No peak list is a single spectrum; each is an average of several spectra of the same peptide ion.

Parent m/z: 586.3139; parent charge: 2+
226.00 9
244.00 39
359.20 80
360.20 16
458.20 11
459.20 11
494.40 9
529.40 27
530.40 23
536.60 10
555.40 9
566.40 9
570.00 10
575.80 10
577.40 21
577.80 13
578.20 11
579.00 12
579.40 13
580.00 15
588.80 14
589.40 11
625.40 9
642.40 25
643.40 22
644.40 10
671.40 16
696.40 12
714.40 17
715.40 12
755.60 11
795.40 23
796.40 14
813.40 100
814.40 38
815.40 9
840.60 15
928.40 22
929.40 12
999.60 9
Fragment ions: 813.40 = b8 | 359.20 = y3 | 244.00 = y2 | 814.40 = b8 13C | 529.40 = y5 | 642.40 = y6 | 795.40 = b8-18 | 928.40 = b9 | 577.40 = precursor-18(2+) | 714.40 = b7 | 360.20 = y3 13C | 796.40 = b8-18 13C | 929.40 = b9 13C | 696.40 = b7-18 | 458.20 = y4 | 755.60 = y7 | 625.40 = b6-18 or y6-17 | 999.60 = y9
Assignment: ATDEILAVDPK
Posterior probability: 0.99
Modifications: none
Monoisotopic mass: 1170.6132 Da
Residues the ladder does not order: A1-T2, D3-E4, P10-K11

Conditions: The biological source of the sample is Danio rerio. Fragmented by CID. MS2 resolution: low (0.5 m/z tolerance).